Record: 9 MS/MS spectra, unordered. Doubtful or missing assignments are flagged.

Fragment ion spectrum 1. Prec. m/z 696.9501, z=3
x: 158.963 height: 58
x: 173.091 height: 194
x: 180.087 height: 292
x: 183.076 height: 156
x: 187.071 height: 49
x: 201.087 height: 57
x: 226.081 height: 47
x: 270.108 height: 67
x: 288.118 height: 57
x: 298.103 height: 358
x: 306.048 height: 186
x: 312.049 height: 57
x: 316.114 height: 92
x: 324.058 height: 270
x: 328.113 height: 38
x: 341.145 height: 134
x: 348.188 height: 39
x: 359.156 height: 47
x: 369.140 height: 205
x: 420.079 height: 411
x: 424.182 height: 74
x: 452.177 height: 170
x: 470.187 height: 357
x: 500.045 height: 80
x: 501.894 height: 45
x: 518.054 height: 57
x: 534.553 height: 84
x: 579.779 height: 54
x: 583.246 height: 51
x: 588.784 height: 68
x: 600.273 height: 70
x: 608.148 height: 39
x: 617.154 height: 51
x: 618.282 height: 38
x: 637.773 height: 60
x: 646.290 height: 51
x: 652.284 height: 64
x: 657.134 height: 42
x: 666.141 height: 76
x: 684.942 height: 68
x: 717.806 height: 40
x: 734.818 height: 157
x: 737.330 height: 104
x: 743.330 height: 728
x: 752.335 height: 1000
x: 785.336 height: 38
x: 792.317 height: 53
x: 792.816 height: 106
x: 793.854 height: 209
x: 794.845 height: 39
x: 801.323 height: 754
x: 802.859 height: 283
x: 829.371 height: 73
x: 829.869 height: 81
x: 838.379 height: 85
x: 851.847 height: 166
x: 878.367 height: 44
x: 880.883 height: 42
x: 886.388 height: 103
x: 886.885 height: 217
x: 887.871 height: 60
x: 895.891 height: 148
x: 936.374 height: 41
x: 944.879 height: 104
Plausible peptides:
1. EADATPDDDRSSIS[Phospho]SNSNK, 0.45
2. EADATPDDDRSSISS[Phospho]NSNK, 0.30
3. EADATPDDDRSS[Phospho]ISSNSNK, 0.10
4. EADATPDDDRSSISSNS[Phospho]NK, 0.05
Too few site-determining ions to place the modification firmly.
Precursor neutral mass: 2087.828 Da
Interpreted peaks (best match): 348.188 y3; 637.773 y11++; 801.323 y14++; 851.847 y15++; 944.879 y17++; 201.087 b2; 316.114 b3; 618.282 y6-H3PO4; 588.784 y11-H3PO4++; 646.290 y12-H3PO4++; 752.335 y14-H3PO4++; 792.317 y14-H2O++; 792.816 y14-NH3++; 802.859 y15-H3PO4++; 838.379 y16-H3PO4++; 878.367 y16-H2O++; 895.891 y17-H3PO4++; 936.374 y17-NH3++; 183.076 b2-H2O; 298.103 b3-H2O; 369.140 b4-H2O; 470.187 b5-H2O; 173.091 a2; 288.118 a3; 187.071 internal AD; 328.113 internal PDD; 359.156 internal ADAT

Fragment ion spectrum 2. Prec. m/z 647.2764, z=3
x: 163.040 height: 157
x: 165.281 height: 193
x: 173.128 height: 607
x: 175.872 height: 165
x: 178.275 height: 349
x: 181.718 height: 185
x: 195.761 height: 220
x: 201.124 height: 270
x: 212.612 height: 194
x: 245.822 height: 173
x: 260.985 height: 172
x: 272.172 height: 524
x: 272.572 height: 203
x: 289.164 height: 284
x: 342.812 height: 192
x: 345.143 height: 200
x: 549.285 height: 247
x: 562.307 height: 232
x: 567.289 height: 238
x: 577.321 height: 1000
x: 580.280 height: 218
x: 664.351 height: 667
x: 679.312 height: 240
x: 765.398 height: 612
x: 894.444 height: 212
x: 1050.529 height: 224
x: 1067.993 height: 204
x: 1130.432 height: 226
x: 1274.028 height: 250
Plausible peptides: unknown
Precursor neutral mass: 1938.807 Da

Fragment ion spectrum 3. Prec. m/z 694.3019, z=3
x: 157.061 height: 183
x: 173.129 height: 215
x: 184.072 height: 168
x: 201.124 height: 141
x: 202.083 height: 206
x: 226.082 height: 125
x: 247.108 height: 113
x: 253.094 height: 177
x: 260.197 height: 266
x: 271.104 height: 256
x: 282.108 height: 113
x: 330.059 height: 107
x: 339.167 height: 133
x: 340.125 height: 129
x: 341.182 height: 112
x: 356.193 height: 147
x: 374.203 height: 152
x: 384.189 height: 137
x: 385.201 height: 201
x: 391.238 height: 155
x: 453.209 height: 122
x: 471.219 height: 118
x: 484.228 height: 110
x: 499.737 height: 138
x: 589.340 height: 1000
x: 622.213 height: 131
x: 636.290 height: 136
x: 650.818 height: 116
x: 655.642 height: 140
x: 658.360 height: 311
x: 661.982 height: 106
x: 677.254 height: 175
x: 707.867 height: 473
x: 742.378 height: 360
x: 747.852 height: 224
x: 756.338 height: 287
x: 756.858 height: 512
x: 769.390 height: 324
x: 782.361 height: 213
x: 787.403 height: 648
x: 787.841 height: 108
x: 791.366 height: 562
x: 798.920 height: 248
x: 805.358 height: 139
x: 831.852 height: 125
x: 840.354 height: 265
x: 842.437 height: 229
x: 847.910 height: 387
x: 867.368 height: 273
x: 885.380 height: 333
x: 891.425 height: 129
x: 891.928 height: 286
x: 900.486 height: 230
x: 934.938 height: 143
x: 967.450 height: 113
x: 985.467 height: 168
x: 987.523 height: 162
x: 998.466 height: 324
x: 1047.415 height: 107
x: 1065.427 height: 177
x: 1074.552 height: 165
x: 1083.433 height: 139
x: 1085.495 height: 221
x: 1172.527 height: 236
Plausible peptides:
1. GGSSLS[Phospho]PDKSSLES[Phospho]PTMLK, 0.98
Monoisotopic mass: 2079.8837 Da
Precursor neutral mass: 2079.884 Da
Residues whose order the peaks leave open: G1-S3, S4-L5, P7-D8, P15-T16, L18-K19
Interpreted peaks: 260.197 y2; 391.238 y3; 589.340 y5; 756.338 y6; 885.380 y7; 998.466 y8; 499.737 y8++; 1085.495 y9; 1172.527 y10; 650.818 y11++; 756.858 y13++; 840.354 y14++; 202.083 b3; 1083.433 b11; 658.360 y6-H3PO4; 787.403 y7-H3PO4; 867.368 y7-H2O; 900.486 y8-H3PO4; 987.523 y9-H3PO4; 1074.552 y10-H3PO4; 707.867 y13-H3PO4++; 747.852 y13-H2O++; 791.366 y14-H3PO4++; 847.910 y15-H3PO4++; 891.425 y16-H3PO4++; 934.938 y17-H3PO4++; 184.072 b3-H2O; 271.104 b4-H2O; 384.189 b5-H2O; 471.219 b6-H3PO4; 985.467 b11-H3PO4; 1065.427 b11-H2O; 173.129 internal SL-CO; 201.124 internal SL; 341.182 internal PDK

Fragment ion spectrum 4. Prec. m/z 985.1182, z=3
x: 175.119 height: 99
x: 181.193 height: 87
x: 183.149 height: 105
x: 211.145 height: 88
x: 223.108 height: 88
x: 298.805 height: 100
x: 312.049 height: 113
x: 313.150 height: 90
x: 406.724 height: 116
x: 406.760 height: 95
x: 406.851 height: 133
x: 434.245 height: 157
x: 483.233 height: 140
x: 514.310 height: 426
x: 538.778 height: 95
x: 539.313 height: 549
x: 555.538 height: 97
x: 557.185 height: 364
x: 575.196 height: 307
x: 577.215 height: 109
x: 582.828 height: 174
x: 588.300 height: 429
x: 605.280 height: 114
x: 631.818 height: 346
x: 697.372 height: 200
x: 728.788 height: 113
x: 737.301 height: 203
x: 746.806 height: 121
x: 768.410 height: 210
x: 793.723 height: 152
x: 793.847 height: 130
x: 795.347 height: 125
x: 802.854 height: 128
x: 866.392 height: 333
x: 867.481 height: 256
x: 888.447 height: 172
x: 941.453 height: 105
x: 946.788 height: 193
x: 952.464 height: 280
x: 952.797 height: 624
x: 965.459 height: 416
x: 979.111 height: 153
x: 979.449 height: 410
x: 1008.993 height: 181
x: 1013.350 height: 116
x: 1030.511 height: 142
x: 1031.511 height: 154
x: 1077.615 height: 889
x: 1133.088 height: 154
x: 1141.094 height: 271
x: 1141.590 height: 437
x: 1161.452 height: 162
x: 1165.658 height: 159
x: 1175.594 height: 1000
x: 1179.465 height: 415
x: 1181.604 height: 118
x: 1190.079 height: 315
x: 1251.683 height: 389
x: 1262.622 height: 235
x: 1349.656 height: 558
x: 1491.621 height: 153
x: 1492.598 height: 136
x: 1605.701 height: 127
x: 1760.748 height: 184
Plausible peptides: unknown
Precursor neutral mass: 2952.333 Da

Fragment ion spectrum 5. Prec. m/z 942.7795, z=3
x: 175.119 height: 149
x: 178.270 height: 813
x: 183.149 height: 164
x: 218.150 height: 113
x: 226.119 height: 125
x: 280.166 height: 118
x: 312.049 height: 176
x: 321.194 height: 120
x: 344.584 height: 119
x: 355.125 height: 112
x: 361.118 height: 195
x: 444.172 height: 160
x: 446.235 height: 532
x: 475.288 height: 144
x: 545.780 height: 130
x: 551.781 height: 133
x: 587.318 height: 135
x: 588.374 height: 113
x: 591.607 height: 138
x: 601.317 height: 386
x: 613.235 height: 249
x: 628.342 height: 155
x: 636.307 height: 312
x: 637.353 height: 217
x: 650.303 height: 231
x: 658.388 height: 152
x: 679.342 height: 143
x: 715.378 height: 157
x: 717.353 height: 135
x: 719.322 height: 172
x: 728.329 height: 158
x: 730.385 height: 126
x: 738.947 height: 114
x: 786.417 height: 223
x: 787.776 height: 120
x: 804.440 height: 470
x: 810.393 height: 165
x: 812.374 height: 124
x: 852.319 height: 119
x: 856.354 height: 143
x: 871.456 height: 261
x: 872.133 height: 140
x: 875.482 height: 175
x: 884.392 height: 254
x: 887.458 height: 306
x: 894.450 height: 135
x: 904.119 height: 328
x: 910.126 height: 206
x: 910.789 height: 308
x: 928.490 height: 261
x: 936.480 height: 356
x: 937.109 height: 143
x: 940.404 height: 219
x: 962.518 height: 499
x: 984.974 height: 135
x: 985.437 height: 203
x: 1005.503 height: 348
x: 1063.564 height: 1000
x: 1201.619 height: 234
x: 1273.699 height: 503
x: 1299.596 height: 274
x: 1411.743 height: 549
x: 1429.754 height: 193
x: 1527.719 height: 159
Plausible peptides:
1. KSSLNKYDS[Phospho]PVSS[Phospho]PITSASELGSIAK, 0.95
Monoisotopic mass: 2825.3137 Da
Precursor neutral mass: 2825.317 Da
Residues whose order the peaks leave open: K1-K6, Y7-D8, S9-V11, S12-S13, P14-I15, S19-E20, G22-I24, A25-K26
Interpreted peaks: 218.150 y2; 475.288 y5; 588.374 y6; 804.440 y8; 875.482 y9; 962.518 y10; 1063.564 y11; 1273.699 y13; 637.353 y13++; 1527.719 y15; 658.388 b6; 936.480 b8; 1299.596 b11; 650.303 b11++; 628.342 y13-H2O++; 1429.754 y15-H3PO4; 715.378 y15-H3PO4++; 1005.503 b9-H3PO4; 551.781 b10-H3PO4++; 1201.619 b11-H3PO4; 601.317 b11-H3PO4++; 728.329 b13-H3PO4++; 910.126 parent-H3PO4+++; 937.109 parent-NH3+++

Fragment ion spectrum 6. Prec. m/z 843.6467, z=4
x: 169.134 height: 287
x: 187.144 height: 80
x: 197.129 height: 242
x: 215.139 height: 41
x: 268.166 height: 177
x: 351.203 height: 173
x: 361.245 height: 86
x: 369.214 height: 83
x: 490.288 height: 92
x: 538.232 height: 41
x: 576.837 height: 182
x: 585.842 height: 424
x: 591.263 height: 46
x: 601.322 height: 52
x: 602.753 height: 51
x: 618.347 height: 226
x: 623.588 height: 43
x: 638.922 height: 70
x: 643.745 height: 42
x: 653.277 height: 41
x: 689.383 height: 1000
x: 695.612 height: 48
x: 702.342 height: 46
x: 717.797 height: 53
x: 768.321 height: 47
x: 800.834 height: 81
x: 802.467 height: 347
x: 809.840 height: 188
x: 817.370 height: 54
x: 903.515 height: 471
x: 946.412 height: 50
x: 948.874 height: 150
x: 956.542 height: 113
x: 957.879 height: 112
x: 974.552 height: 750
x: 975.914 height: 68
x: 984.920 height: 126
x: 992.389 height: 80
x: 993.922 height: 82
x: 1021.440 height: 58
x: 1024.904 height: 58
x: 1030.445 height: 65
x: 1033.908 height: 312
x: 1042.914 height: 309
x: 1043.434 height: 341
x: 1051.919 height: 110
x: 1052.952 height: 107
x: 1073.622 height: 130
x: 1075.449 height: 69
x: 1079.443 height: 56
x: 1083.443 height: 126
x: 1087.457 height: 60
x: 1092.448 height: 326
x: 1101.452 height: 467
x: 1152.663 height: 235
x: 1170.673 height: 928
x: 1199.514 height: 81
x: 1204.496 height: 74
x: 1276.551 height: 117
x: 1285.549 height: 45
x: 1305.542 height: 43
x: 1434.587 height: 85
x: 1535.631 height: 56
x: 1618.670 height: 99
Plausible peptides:
1. KKGSGEDDEEETETT[Phospho]PTSTVPVATIAQETLK, 0.95
Monoisotopic mass: 3370.5553 Da
Precursor neutral mass: 3370.558 Da
Residues whose order the peaks leave open: K1-D7, T15-T17, S18-T19, T29-K31
Interpreted peaks: 361.245 y3; 490.288 y4; 618.347 y5; 689.383 y6; 802.467 y7; 903.515 y8; 974.552 y9; 1073.622 y10; 1170.673 y11; 585.842 y11++; 702.342 b7; 817.370 b8; 946.412 b9; 1075.449 b10; 538.232 b10++; 1204.496 b11; 602.753 b11++; 1305.542 b12; 653.277 b12++; 1434.587 b13; 717.797 b13++; 1535.631 b14; 768.321 b14++; 957.879 b17++; 638.922 b17+++; 1051.919 b19++; 1101.452 b20++; 1199.514 b22++; 1285.549 b24++; 601.322 y5-NH3; 956.542 y9-H2O; 1152.663 y11-H2O; 576.837 y11-H2O++; 1618.670 b15-H3PO4; 809.840 b15-H3PO4++; 948.874 b17-H2O++; 992.389 b18-H2O++; 1042.914 b19-H2O++; 1092.448 b20-H2O++; 1276.551 b24-H2O++; 169.134 internal VP-CO; 187.144 internal TI-CO; 197.129 internal VP; 215.139 internal TI; 268.166 internal PVA; 369.214 internal PVAT

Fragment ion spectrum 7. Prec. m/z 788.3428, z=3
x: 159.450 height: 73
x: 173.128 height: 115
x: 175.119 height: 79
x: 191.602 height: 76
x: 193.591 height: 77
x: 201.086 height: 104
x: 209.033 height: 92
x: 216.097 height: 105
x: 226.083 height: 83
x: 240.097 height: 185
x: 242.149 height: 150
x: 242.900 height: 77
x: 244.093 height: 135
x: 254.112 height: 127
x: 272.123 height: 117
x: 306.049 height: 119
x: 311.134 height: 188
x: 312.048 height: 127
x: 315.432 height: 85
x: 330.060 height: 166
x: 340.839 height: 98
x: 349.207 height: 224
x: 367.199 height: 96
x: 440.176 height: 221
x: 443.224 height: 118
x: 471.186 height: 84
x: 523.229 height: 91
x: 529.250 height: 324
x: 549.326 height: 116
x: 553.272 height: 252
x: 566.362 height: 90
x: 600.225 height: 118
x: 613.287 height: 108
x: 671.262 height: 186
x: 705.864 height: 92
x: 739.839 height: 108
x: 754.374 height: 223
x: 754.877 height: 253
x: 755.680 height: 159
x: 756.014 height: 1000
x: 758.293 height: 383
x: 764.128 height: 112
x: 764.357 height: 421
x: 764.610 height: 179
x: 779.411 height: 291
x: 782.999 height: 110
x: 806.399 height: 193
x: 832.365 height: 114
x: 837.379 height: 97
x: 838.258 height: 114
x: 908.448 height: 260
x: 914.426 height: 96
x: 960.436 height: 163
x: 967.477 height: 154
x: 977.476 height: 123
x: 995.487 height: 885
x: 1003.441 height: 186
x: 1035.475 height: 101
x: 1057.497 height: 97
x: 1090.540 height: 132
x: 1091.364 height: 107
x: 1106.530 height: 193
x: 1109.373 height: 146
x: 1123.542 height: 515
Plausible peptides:
1. S[Phospho]GSQEEASPSSIQSETETVTTK, 0.60
2. SGS[Phospho]QEEASPSSIQSETETVTTK, 0.30
3. SGSQEEAS[Phospho]PSSIQSETETVTTK, 0.10
Too few site-determining ions to place the modification firmly.
Precursor neutral mass: 2362.007 Da
Interpreted peaks (best match): 349.207 y3; 549.326 y5; 779.411 y7; 908.448 y8; 995.487 y9; 1123.542 y10; 754.374 y14++; 977.476 y9-H2O; 1106.530 y10-NH3; 553.272 y10-H2O++; 471.186 b5-H3PO4; 600.225 b6-H3PO4; 671.262 b7-H3PO4; 758.293 b8-H3PO4; 838.258 b8-H2O; 1109.373 b11-H2O; 755.680 parent-H3PO4+++; 254.112 internal SPS-H2O; 272.123 internal SPS; 754.877 y14++ 13C

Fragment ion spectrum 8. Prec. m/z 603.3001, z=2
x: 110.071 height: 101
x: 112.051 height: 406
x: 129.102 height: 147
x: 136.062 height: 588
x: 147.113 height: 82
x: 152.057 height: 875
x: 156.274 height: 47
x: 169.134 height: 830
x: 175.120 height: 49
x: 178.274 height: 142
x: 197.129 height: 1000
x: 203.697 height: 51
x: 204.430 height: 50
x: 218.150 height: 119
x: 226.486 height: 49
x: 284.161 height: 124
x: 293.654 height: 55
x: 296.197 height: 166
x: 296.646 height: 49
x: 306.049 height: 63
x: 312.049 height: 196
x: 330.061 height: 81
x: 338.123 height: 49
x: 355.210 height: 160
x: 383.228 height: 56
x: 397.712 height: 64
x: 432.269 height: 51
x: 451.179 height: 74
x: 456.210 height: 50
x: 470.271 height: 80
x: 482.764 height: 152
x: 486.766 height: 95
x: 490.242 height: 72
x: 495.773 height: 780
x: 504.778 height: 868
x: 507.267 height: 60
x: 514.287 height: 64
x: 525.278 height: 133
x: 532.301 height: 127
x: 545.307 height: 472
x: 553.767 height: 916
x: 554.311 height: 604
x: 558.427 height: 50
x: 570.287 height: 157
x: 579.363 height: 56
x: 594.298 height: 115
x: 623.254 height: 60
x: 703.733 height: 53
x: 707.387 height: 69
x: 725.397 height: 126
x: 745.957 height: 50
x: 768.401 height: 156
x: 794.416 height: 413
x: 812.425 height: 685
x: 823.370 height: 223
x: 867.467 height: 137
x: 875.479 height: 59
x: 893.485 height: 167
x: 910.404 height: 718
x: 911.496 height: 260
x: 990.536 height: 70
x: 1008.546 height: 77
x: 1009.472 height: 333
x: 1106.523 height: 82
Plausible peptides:
1. VPVSSITS[Phospho]HAK, 0.50
2. VPVSSIT[Phospho]SHAK, 0.45
Too few site-determining ions to place the modification firmly.
Precursor neutral mass: 1204.586 Da
Interpreted peaks (best match): 147.113 y1; 218.150 y2; 355.210 y3; 623.254 y5; 823.370 y7; 910.404 y8; 1009.472 y9; 1106.523 y10; 553.767 y10++; 197.129 b2; 296.197 b3; 383.228 b4; 129.102 y1-H2O; 525.278 y5-H3PO4; 725.397 y7-H3PO4; 812.425 y8-H3PO4; 911.496 y9-H3PO4; 1008.546 y10-H3PO4; 504.778 y10-H3PO4++; 169.134 a2; 554.311 parent-H3PO4++; 594.298 parent-H2O++; 284.161 internal PVS; 110.071 Imm-H

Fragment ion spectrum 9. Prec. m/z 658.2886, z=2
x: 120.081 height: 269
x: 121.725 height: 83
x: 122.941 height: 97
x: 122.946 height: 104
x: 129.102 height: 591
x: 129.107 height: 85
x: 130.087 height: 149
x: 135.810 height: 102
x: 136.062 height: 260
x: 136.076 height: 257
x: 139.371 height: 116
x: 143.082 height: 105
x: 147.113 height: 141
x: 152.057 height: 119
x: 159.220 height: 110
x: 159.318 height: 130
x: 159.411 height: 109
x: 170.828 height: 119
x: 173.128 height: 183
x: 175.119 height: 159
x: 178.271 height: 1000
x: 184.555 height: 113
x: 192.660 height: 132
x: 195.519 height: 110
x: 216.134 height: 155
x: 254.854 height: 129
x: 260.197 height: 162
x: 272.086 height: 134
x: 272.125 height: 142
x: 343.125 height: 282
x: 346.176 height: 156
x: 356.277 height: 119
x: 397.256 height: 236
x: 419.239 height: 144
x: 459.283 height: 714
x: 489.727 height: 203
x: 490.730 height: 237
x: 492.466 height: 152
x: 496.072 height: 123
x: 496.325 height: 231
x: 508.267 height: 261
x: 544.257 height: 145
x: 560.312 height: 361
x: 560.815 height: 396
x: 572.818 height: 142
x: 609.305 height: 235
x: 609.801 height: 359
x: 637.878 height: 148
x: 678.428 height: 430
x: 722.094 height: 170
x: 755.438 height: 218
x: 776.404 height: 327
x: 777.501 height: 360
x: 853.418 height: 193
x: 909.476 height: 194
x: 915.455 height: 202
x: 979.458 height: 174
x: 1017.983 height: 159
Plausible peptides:
1. SDS[Phospho]AVS[Phospho]IVHLK, 0.70
2. S[Phospho]DSAVS[Phospho]IVHLK, 0.25
Too few site-determining ions to place the modification firmly.
Precursor neutral mass: 1314.563 Da
Interpreted peaks (best match): 147.113 y1; 260.197 y2; 397.256 y3; 496.325 y4; 776.404 y6; 129.102 y1-H2O; 130.087 y1-NH3; 678.428 y6-H3PO4; 777.501 y7-H3PO4; 508.267 y9-H3PO4++; 272.086 b3-H3PO4; 343.125 b4-H3PO4; 609.305 parent-H3PO4++

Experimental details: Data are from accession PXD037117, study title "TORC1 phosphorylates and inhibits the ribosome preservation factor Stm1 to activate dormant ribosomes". The study's record names Saccharomyces cerevisiae and Homo sapiens. Analysis was carried out on Orbitrap Fusion Lumos.